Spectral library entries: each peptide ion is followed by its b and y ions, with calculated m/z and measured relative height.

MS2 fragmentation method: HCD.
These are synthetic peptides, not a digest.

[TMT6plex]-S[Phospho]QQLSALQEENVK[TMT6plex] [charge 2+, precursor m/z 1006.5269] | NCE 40
376.276;100 <y1>
397.169;16 <b1>
475.344;31 <y2>
525.227;1 <b2>
589.387;32 <y3>
653.286;11 <b3>
718.430;19 <y4>
766.370;4 <b4>
808.446;4 <y12++>
847.472;16 <y5>
853.402;2 <b5>
924.439;2 <b6>
975.531;11 <y6>
1037.523;1 <b7>
1088.615;9 <y7>
1159.652;6 <y8>
1246.684;10 <y9>
1359.768;3 <y10>

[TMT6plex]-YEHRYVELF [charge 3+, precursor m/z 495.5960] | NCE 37
166.086;38 <y1>
279.170;2 <y2>
330.171;2 <b3++>
393.234;5 <b1>
408.222;26 <b4++>
489.753;18 <b5++>
522.276;15 <b2>
539.288;23 <b6++>
603.809;100 <b7++>
659.335;4 <b3>
660.351;7 <b8++>
978.500;1 <b5>
1206.610;3 <b7>

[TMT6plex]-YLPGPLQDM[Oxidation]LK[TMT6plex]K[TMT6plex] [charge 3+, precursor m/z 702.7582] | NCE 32
367.270;4 <y2++>
376.276;18 <y1>
393.234;51 <b1>
423.812;4 <y3++>
497.330;47 <y4++>
506.318;96 <b2>
554.844;7 <y5++>
603.370;2 <b3>
618.873;4 <y6++>
660.392;18 <b4>
675.415;9 <y7++>
723.941;11 <y8++>
733.534;4 <y2>
752.452;9 <y9++>
800.978;100 <y10++>
846.618;2 <y3>
857.521;20 <y11++>
865.999;7 <b11++>
870.529;7 <b6>
998.587;2 <b7>
1108.680;2 <y5>
1113.614;22 <b8>

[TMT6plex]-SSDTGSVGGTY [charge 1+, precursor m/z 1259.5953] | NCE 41
182.081;2 <y1>
283.129;1 <y2>
317.202;22 <b1>
404.234;13 <b2>
519.261;100 <b3>
620.309;19 <b4>
677.330;32 <b5>
764.362;26 <b6>
863.431;3 <b7>
920.452;4 <b8>
977.474;2 <b9>

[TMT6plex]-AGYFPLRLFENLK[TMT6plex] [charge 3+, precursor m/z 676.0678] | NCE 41
120.081;33 <F immonium>
301.207;25 <b1>
302.205;4 <y3++>
358.229;20 <b2>
376.276;61 <y1>
489.360;23 <y2>
517.803;21 <b7++>
521.292;63 <b3>
574.345;2 <b8++>
574.853;2 <y7++>
603.403;34 <y3>
668.361;100 <b4>
679.922;13 <y9++>
712.400;13 <b10++>
732.445;23 <y4>
753.456;9 <y10++>
765.413;4 <b5>
769.422;13 <b11++>
825.964;3 <b12++>
834.987;18 <y11++>
863.498;14 <y12++>
878.497;11 <b6>
879.514;29 <y5>
992.598;16 <y6>
1358.836;2 <y9>